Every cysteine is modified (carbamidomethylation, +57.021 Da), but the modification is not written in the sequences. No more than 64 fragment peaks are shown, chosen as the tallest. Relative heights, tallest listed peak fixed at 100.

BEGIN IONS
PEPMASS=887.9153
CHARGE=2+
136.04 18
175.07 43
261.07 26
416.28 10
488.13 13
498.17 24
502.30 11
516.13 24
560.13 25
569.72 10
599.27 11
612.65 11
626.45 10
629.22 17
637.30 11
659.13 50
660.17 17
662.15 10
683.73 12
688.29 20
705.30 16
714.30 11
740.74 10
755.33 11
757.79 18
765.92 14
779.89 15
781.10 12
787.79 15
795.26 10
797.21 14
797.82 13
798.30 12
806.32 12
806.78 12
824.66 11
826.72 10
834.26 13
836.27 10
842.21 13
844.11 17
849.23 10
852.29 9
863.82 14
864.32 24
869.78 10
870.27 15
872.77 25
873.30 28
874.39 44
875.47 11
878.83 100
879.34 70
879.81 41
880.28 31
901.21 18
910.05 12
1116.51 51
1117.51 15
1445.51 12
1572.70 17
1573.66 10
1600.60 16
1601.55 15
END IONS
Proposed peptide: YPSSSDLESVQGSLQR + a sodium ion in place of a proton (+21.982 Da) (site open), 90%
Protein: Phycobilisome protein (Tery_0983, Q117G1)
Protein positions: 18-33
Fragment assignments:
p-18^2+ 878.83
y(10) 1116.51
b(6) 659.13
y(8) 874.39
y(1) 175.07
a(8) 873.30
b(2) 261.07
y(5) 560.13
y(6) 688.29
y(14)^2+ 757.79
b(8) 901.21
b(6) 13C 660.17
b(15) 1600.60
y(10) 13C 1117.51
b(15) 13C 1601.55
y(15)^2+ 806.32
y(8) 13C 875.47
y(9)^2+ 502.30
y(13)^2+ 714.30
y(3) 416.28

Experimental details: The biological material was derived from Trichodesmium erythraeum IMS101. Conditions of this sample: strain: IMS101. Digestion was done with trypsin. Acquisition instrument: Orbitrap Fusion. Fragment masses are of low resolution, good to about 0.5 m/z.